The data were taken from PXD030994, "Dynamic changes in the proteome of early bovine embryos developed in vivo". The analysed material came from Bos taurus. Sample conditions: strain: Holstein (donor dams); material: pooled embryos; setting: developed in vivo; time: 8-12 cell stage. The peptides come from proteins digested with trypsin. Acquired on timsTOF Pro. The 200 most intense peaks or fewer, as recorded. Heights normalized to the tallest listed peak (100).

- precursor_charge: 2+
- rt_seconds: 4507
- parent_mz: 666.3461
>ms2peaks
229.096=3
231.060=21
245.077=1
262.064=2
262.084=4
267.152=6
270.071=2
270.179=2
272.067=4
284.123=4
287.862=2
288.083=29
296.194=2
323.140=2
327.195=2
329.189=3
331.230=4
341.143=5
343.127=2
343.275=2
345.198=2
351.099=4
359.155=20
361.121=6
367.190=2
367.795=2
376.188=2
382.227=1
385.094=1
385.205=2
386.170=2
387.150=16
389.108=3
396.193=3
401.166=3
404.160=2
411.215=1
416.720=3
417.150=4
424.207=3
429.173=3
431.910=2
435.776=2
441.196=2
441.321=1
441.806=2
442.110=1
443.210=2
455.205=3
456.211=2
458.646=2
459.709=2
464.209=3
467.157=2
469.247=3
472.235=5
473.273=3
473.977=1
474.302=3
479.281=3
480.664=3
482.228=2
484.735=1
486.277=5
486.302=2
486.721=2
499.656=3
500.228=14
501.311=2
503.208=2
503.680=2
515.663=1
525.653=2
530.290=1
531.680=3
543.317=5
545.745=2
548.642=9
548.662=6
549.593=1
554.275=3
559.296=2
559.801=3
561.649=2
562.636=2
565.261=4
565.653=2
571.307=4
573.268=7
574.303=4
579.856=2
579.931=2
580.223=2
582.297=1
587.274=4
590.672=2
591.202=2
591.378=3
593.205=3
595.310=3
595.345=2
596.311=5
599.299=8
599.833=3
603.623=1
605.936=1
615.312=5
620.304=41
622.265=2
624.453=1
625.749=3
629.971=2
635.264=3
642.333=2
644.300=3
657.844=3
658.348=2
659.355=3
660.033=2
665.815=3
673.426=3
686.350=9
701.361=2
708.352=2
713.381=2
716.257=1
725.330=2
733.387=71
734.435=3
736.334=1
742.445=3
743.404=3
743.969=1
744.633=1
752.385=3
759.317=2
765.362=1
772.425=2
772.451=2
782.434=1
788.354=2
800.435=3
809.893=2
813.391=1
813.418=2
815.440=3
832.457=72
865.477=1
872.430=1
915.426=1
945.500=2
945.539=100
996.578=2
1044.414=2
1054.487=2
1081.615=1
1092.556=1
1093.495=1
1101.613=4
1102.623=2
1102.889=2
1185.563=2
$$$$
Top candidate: DDGVLVLC(+57.02)EALK
Match confidence: secure, 99%
Could also be: none
Molecular formula: C57H98N14O20S
Theoretical neutral mass: 1330.6803 Da
Error: -2.0 ppm
Protein match: NACHT, LRR and PYD domains-containing protein 9 (NLRP9, Q288C4)
Location: 761-772
Species: Bos taurus
Ions assigned: 331.230 -> y3, 620.304 -> y5, 733.387 -> y6, 832.457 -> y7, 945.539 -> y8, 473.273 -> y8(2+), 1101.613 -> y10, 231.060 -> b2, 288.083 -> b3, 387.150 -> b4, 500.228 -> b5, 599.299 -> b6, 1185.563 -> b11, 815.440 -> y7-17, 599.833 -> y11-18(2+), 270.071 -> b3-18, 482.228 -> b5-18, 1054.487 -> b10-18, 359.155 -> a4, 472.235 -> a5, 571.307 -> a6, 270.179 -> int(GVL), 385.205 -> int(DGVL), 1102.623 -> y10 iso1